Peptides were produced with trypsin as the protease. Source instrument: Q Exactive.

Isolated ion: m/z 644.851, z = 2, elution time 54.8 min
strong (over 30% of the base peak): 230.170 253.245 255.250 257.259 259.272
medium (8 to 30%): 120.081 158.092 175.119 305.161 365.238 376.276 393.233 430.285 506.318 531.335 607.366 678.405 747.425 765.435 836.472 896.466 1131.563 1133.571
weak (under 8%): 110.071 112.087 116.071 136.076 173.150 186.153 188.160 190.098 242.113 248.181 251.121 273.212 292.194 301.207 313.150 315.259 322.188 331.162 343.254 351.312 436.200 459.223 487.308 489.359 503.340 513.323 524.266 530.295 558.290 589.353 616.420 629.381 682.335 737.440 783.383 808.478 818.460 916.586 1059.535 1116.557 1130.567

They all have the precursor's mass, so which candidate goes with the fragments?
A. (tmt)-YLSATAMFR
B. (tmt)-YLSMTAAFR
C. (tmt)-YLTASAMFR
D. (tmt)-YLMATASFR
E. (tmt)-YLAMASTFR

C fits best. Count of matched b and y ions: 9 for A, 6 for B, 12 for C, 6 for D and 6 for E.

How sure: 0.99
Annotated peaks:
112.087 → imm. R-NH3
120.081 → imm. F
136.076 → imm. Y
158.092 → y1-NH3
175.119 → y1
230.170 → tag ion
305.161 → y2-NH3
322.188 → y2
331.162 → int TASA
365.238 → a1
393.233 → b1
436.200 → y3-NH3
506.318 → b2
524.266 → y4
589.353 → b3-H2O
607.366 → b3
678.405 → b4
682.335 → y6
737.440 → a5
747.425 → b5-H2O
765.435 → b5
783.383 → y7
808.478 → a6
818.460 → b6-H2O
836.472 → b6
896.466 → y8